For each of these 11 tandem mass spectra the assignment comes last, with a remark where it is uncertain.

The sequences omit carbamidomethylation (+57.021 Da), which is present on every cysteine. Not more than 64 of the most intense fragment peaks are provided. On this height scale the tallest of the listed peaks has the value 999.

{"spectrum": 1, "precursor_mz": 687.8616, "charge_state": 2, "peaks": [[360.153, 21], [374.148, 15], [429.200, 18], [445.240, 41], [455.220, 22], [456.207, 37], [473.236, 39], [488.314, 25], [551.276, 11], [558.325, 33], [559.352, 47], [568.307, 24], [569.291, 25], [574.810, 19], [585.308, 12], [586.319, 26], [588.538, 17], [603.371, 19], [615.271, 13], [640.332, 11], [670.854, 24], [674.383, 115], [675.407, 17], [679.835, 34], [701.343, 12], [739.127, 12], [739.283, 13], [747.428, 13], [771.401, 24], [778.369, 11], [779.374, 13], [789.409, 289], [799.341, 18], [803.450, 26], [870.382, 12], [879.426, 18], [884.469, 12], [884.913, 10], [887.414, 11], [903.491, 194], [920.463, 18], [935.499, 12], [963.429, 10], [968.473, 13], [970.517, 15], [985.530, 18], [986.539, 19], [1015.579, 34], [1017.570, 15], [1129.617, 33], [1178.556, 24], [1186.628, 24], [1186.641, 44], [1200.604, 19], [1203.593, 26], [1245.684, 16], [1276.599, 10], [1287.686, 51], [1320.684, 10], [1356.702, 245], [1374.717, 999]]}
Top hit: STGNLLDDAVK(hib)R
P(correct): 90%
Alternative assignments: nothing close
Error: -4.7 ppm; Bonds covered: 10 of 11
Fragment assignments: 360.153 (b4), 445.240 (a5), 455.220 (b5-H2O), 456.207 (b5-NH3), 473.236 (b5), 488.314 (y3), 558.325 (a6), 559.352 (y4), 568.307 (b6-H2O), 569.291 (b6-NH3), 585.308 (y10-NH3++), 586.319 (b6), 674.383 (y5), 701.343 (b7), 771.401 (y6-H2O), 789.409 (y6), 799.341 (b8-NH3), 870.382 (b9-NH3), 884.469 (y7-H2O), 887.414 (b9), 968.473 (b10-H2O), 1015.579 (y8), 1129.617 (y9), 1186.641 (y10), 1200.604 (b11), 1287.686 (y11), 1374.717 (p)

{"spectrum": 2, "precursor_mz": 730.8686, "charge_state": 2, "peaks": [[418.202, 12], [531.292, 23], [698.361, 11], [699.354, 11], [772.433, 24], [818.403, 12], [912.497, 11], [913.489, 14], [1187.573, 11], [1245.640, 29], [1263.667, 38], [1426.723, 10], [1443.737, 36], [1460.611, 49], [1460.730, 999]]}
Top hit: SQFWK(hib)HEWVK
P(correct): 40%
Alternative assignments: nothing close
Fragment assignments: 698.361 (y5), 912.497 (y6), 1245.640 (y8), 1460.730 (p)

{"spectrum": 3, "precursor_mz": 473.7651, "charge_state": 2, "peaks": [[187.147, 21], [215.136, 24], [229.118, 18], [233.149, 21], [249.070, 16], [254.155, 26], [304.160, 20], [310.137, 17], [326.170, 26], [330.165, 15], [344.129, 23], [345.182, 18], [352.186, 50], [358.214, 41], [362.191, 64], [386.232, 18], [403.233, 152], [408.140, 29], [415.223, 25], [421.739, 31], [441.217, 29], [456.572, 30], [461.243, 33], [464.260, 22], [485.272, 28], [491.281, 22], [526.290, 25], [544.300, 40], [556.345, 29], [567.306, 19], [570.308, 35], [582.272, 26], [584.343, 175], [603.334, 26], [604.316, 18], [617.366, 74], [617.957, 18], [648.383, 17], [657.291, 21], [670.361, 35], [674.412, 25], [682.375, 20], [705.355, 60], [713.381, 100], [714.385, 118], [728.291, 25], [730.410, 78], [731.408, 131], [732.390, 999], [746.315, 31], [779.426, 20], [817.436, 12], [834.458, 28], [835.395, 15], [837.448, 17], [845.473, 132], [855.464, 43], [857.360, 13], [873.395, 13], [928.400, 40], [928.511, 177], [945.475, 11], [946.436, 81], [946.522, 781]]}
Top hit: TLDK(hib)VER
P(correct): 90%
Alternative assignments: nothing close
Error: +2.7 ppm; Bonds covered: 5 of 6
Fragment assignments: 187.147 (a2), 215.136 (b2), 304.160 (y2), 330.165 (b3), 403.233 (y3), 526.290 (b4-H2O), 544.300 (b4), 617.366 (y4), 714.385 (y5-H2O), 732.390 (y5), 845.473 (y6), 946.522 (p)

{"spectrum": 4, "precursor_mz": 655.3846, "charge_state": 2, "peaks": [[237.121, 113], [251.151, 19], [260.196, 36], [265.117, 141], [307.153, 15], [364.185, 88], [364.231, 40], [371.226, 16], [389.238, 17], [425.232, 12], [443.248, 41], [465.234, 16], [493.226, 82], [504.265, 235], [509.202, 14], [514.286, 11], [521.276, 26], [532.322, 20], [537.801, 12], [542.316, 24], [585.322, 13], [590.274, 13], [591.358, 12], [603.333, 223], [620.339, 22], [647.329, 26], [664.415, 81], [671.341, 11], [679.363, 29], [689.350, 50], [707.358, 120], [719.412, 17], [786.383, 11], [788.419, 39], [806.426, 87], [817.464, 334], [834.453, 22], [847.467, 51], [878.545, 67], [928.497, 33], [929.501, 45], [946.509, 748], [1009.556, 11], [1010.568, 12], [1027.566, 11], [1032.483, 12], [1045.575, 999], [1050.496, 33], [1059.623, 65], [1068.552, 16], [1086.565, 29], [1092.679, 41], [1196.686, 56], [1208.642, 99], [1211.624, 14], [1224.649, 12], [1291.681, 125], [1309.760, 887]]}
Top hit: LHIVQVVCK(hib)K
P(correct): 30%
Alternative assignments: LHIVQVVCKK(hib) (10%)
Fragment assignments for the first candidate: 251.151 (b2), 364.231 (b3), 521.276 (y3), 591.358 (b5), 620.339 (y4), 719.412 (y5), 847.467 (y6), 929.501 (y7-NH3), 1059.623 (y8), 1196.686 (y9), 1309.760 (p)

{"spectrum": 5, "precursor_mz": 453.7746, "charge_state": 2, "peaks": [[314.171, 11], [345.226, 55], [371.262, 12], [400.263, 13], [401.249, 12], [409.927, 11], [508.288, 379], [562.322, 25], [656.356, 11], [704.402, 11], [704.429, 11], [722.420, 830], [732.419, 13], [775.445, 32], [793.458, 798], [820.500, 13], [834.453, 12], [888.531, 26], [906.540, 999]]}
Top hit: IAK(hib)YGIR
P(correct): 90%
Alternative assignments: nothing close
Error: +1.3 ppm; Bonds covered: 5 of 6
Fragment assignments: 345.226 (y3), 371.262 (a3), 508.288 (y4), 562.322 (b4), 722.420 (y5), 732.419 (b6), 793.458 (y6), 906.540 (p)

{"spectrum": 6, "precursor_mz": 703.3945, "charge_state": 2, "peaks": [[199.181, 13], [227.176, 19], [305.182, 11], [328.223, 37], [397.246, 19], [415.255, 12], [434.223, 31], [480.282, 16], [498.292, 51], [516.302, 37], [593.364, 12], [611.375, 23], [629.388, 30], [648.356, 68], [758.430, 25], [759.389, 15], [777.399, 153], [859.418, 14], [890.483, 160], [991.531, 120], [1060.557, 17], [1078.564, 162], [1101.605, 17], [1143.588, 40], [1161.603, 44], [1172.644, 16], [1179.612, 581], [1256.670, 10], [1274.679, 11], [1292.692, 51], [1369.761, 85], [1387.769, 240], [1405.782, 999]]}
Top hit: IITSTLEK(hib)EASK
P(correct): 90%
Alternative assignments: nothing close
Error: +2.3 ppm; Bonds covered: 10 of 11
Fragment assignments: 199.181 (a2), 227.176 (b2), 305.182 (y3), 328.223 (b3), 397.246 (b4-H2O), 415.255 (b4), 434.223 (y4), 498.292 (b5-H2O), 516.302 (b5), 611.375 (b6-H2O), 629.388 (b6), 648.356 (y5), 758.430 (b7), 759.389 (y6-H2O), 777.399 (y6), 890.483 (y7), 991.531 (y8), 1060.557 (y9-H2O), 1078.564 (y9), 1101.605 (b9), 1161.603 (y10-H2O), 1172.644 (b10), 1179.612 (y10), 1274.679 (y11-H2O), 1292.692 (y11), 1405.782 (p)

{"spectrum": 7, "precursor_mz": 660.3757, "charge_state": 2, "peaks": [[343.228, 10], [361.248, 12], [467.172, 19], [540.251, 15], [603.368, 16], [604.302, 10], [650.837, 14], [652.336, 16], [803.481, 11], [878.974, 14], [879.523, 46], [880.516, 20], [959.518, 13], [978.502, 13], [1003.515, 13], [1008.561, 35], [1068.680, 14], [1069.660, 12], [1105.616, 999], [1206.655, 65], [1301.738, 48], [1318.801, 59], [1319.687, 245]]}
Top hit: LTPEYLELK(hib)K
P(correct): 85%
Alternative assignments: nothing close
Error: -1.2 ppm; Bonds covered: 7 of 9
Fragment assignments: 361.248 (y2), 603.368 (y4), 604.302 (b5), 879.523 (y6), 959.518 (b8), 1008.561 (y7), 1105.616 (y8), 1206.655 (y9)

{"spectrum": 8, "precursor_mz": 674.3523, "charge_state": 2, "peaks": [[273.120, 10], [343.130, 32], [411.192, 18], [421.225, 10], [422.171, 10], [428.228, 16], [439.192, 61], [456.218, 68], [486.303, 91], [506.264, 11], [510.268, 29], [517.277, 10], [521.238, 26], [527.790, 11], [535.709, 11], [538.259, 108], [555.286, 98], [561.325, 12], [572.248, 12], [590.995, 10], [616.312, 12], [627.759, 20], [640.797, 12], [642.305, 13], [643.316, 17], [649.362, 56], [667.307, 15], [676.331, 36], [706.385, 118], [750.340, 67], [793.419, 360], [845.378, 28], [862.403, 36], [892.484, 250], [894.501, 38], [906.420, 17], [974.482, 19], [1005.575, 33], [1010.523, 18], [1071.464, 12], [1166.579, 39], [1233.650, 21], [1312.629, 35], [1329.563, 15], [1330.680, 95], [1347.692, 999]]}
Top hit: GGNNLVSGYPK(hib)R
P(correct): 90%
Alternative assignments: nothing close
Error: -3.1 ppm; Bonds covered: 7 of 11
Fragment assignments: 343.130 (b4), 439.192 (b5-NH3), 456.218 (b5), 486.303 (y3), 538.259 (b6-NH3), 555.286 (b6), 649.362 (y4), 706.385 (y5), 793.419 (y6), 845.378 (b9-NH3), 862.403 (b9), 892.484 (y7), 1005.575 (y8), 1233.650 (y10), 1347.692 (p)

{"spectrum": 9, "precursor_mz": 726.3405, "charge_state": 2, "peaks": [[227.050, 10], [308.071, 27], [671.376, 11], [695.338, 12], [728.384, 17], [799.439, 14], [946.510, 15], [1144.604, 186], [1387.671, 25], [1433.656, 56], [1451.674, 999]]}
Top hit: CM(ox)PTFQFYK(hib)K
P(correct): 35%
Alternative assignments: nothing close
Fragment assignments: 308.071 (b2), 671.376 (y4), 799.439 (y5), 946.510 (y6), 1144.604 (y8), 1451.674 (p)

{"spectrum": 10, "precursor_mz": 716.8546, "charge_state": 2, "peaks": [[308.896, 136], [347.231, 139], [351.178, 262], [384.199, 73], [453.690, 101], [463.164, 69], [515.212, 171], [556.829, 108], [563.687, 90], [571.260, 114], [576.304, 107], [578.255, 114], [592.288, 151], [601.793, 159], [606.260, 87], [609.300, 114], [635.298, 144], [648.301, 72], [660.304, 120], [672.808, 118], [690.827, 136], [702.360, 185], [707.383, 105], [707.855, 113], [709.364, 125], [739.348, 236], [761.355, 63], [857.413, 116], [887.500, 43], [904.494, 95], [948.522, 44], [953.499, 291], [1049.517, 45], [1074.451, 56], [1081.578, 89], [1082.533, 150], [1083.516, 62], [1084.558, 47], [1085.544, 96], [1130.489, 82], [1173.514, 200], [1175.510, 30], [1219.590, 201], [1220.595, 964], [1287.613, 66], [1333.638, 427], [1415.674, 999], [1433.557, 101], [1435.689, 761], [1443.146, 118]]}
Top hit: VNHEK(hib)YDNSLK
P(correct): 90%
Alternative assignments: nothing close
Error: -3.3 ppm; Bonds covered: 7 of 10
Fragment assignments: 347.231 (y3), 351.178 (b3), 576.304 (y5), 578.255 (b9-H2O++), 601.793 (y9-NH3++), 635.298 (b10-NH3++), 707.855 (p-H2O++), 857.413 (b6), 953.499 (y7), 1082.533 (y8), 1173.514 (b9), 1219.590 (y9), 1333.638 (y10)

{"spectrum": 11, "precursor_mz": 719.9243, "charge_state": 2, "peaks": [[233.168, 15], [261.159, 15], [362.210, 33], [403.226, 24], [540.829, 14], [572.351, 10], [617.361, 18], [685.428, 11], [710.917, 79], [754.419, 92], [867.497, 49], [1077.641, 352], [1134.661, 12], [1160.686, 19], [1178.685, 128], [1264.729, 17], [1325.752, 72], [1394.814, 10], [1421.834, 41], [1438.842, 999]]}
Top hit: IFTPLLHK(hib)IDR
P(correct): 90%
Alternative assignments: nothing close
Error: -0.2 ppm; Bonds covered: 8 of 10
Fragment assignments: 233.168 (a2), 261.159 (b2), 362.210 (b3), 403.226 (y3), 572.351 (b5), 617.361 (y4), 685.428 (b6), 710.917 (p-H2O++), 754.419 (y5), 867.497 (y6), 1077.641 (y8), 1160.686 (y9-H2O), 1178.685 (y9), 1264.729 (b10), 1325.752 (y10), 1438.842 (p)

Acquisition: Origin (species): Mus musculus. Proteins were proteolysed with trypsin. For these measurements the instrument was timsTOF Pro. Processing: isotope clusters collapsed and converted to charge 1; other peaks left as measured.